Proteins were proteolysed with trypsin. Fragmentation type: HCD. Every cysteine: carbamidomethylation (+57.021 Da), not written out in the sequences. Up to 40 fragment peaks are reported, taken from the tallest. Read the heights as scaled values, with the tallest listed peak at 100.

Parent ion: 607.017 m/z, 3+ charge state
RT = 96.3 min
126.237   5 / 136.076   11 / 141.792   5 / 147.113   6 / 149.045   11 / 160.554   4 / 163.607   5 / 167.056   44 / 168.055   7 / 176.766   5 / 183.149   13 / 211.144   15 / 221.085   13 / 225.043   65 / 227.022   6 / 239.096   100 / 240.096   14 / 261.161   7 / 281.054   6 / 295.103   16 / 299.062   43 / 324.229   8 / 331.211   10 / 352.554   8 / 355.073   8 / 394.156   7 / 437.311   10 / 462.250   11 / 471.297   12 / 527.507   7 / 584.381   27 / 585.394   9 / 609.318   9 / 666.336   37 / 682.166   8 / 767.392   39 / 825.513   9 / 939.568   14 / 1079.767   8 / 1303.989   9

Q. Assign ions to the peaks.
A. 331.211 (y3), 462.250 (y4), 609.318 (y5), 666.336 (y6), 767.392 (y7), 211.144 (b2), 324.229 (b3), 437.311 (b4), 584.381 (b5), 939.568 (b8), 183.149 (a2), 471.297 (int PLLF)

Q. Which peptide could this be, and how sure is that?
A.
1. IPLLFLQNITGFMVGR	high

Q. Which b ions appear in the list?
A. b2, b3, b4, b5 and b8.